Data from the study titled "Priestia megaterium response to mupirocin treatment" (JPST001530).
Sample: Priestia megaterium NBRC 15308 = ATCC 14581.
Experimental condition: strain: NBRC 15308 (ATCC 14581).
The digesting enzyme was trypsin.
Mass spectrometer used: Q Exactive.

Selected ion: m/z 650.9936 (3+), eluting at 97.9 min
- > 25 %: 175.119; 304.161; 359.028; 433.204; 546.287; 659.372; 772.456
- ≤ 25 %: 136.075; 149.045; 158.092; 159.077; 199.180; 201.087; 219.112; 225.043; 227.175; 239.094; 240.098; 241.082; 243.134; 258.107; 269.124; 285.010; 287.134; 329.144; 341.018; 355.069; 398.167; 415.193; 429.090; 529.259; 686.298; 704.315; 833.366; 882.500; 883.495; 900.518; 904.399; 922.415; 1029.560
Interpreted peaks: 304.161 is y2+, 659.372 is y5+, 546.287 is y4+, 175.119 is y1+, 772.456 is y6+, 433.204 is y3+, 240.098 is internal EQ-H2O, 201.087 is internal AE, 900.518 is y7+, 199.180 is internal LL-CO, 158.092 is y1-NH3+, 883.495 is y7-NH3+, 243.134 is internal LE, 287.134 is y2-NH3+, 704.315 is b7+, 415.193 is y3-H2O+, 227.175 is internal LL, 1029.560 is y8+, 833.366 is b8-H2O+, 219.112 is internal FA, 529.259 is y4-NH3+, 882.500 is y7-H2O+, 159.077 is b2+, 258.107 is internal EQ, 904.399 is b9-H2O+, 329.144 is internal AEQ, 686.298 is b7-H2O+, 922.415 is b9+
Candidates:
#1 TGLSSEEFAEQLLLEER (0.99)
Mods: none
Elemental formula: C84H135N21O32
Calculated monoisotopic mass: 1949.9582 Da
Precursor error: +0.4 ppm
Intensity explained: 79%
Cleavages seen: 10 of 16
Source protein: Aminotransferase (BG04_1937, A0A0B6AGE5)
Position in protein: 327-343
Species: Priestia megaterium
Observed mass: 1949.959 Da